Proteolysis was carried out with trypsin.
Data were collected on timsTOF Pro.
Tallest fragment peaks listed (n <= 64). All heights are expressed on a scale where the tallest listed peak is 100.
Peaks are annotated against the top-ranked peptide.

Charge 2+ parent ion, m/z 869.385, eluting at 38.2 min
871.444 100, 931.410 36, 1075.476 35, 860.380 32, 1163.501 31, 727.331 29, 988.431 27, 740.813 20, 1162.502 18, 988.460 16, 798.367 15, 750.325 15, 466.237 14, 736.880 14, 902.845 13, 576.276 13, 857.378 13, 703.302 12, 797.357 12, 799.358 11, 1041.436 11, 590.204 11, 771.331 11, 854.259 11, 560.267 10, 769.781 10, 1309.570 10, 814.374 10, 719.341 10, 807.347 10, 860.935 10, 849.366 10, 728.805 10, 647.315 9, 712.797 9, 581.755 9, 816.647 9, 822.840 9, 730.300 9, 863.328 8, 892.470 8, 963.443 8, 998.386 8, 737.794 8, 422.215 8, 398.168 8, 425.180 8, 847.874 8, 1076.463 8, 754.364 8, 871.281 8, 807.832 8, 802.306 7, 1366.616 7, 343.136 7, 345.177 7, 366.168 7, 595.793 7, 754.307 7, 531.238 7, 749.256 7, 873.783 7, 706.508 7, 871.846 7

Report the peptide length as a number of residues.
Number of residues: 19.

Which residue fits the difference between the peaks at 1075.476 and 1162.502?
Between the peaks lies a gap of 87.026, matching serine (S), for which the residue mass is 87.032.

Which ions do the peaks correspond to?
727.331 = y7, 931.410 = y9 +GF, 988.460 = y10 +G, 1075.476 = y11 +S, 1162.502 = y12 +S, 581.755 = y12++, 1309.570 = y13 +F, 1366.616 = y14 +G, 740.813 = y16++ +GG, 797.357 = y17++ +L, 576.276 = b7, 750.325 = b9 +SS, 807.347 = b10 +G, 857.378 = y8-NH3, 703.302 = y15-H2O++, 860.380 = prec-H2O++

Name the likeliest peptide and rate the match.
1) GSLGGGFSSGGFSSGSFSR	firm